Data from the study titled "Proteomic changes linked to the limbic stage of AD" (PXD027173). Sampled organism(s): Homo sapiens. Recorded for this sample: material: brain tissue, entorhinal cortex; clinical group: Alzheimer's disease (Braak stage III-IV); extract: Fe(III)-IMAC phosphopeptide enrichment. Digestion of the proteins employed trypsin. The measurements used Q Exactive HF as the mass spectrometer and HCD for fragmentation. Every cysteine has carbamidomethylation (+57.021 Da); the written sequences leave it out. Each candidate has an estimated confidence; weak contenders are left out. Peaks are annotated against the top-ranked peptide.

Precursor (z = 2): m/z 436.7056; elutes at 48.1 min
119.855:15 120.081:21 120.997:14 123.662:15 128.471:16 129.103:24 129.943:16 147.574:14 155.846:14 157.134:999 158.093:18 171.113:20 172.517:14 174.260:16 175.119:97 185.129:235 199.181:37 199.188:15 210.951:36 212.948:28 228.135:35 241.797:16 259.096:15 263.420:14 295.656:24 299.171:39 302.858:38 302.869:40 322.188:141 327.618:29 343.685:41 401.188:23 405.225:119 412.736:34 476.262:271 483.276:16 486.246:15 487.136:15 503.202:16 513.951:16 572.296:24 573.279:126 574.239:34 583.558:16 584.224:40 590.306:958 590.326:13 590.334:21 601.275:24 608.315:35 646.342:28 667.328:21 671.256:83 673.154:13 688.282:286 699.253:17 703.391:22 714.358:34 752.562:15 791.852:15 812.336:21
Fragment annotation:
175.119: y1
322.188: y2
503.202: y3
574.239: y4
688.282: y5
401.188: y6 2+
185.129: b2
299.171: b3
158.093: y1-NH3
405.225: y3-H3PO4
476.262: y4-H3PO4
590.306: y5-H3PO4
671.256: y5-NH3
295.656: y5-H3PO4 2+
703.391: y6-H3PO4
157.134: a2
228.135: int LN
120.081: imm F
Candidate sequences:
* ALNAT(ph)FR, 99%
PTMs: phosphorylation on T5
Error: +1.5 ppm
Explained intensity: 77%
Backbone bonds with an ion: 6 of 6
Species: Homo sapiens
Measured neutral mass: 871.397 Da
Residues whose order the peaks leave open: none